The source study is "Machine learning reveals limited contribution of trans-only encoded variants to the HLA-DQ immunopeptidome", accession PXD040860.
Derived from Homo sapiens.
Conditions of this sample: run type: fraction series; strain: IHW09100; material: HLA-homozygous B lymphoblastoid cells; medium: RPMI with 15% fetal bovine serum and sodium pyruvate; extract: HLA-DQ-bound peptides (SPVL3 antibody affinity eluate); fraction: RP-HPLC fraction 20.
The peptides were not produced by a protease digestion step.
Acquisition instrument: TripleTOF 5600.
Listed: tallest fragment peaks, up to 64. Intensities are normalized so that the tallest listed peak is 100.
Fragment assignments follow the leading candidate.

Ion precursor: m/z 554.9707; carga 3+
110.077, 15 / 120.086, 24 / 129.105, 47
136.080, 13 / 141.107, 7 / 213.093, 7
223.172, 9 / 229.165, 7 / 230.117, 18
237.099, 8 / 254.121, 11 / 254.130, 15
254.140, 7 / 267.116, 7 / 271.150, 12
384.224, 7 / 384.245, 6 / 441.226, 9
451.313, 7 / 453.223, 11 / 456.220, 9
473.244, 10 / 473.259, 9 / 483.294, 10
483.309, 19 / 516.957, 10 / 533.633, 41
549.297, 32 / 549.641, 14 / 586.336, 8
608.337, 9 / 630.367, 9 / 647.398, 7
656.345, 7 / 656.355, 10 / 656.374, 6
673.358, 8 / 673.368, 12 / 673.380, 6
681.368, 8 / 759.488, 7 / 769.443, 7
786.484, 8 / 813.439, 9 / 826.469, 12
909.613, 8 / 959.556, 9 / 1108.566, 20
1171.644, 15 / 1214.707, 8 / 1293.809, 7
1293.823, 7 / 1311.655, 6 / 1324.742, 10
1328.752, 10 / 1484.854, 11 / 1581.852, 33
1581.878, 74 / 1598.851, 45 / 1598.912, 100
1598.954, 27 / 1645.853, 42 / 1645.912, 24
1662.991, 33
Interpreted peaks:
  230.117 y2 +PN
  473.244 y4 +SR
  586.336 y5 +I
  673.358 y6 +S
  516.957 y13³⁺
  271.150 b2 +NR
  136.080 b2²⁺
  384.245 b3 +L
  483.309 b4 +V
  630.367 b5 +F
  786.484 b6 +R
  213.093 y2-NH3
  456.220 y4-NH3
  656.345 y6-NH3
  1328.752 y12-CH4SO
  1484.854 y13-CH4SO
  254.121 b2-NH3
  769.443 b6-NH3
  826.469 b7-NH3
  533.633 prec-CH4SO³⁺
  549.297 prec-NH3³⁺
  549.641 prec-NH3³⁺ iso1
Candidate: NRLVFRGM[+15.9949]SISRPN
P(correct): 99%
Close rivals: nothing close
Formula: C70H119N25O20S
Calculated monoisotopic mass: 1661.8784 Da
Explained intensity: 28%
Cleavages seen: 10 of 13
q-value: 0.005
Source protein: Beta-1,4-galactosyltransferase 1 (B4GALT1, P15291)
Residues: 319-332
Protein's organism: Homo sapiens